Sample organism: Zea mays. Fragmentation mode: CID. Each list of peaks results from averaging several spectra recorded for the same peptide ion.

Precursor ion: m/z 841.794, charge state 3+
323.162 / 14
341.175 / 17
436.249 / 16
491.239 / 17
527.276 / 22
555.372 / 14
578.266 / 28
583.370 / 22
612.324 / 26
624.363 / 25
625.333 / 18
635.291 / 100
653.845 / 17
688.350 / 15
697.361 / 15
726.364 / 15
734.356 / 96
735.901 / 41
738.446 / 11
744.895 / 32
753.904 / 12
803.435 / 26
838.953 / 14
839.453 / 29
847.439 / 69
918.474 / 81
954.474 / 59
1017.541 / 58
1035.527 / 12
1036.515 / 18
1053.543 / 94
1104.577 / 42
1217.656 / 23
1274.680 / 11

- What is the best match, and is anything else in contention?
  1. PTLSNVNLDVPVGSLVAIVGSTGEGK: 99%

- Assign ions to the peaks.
  635.29 y7, 734.36 y8, 1053.54 b10, 918.47 y10, 847.44 y9, 954.47 b9, 1017.54 y11, 735.90 y16++, 839.45 b8, 578.27 y6, 612.32 b6, 1217.66 y13, 1036.52 b10-NH3, 491.24 y5, 341.18 PVGS internal, 726.36 b7, 1035.53 b10-H2O, 1274.68 y14

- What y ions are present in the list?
  y5, y6, y7, y8, y9, y10, y11, y13, y14 and y16.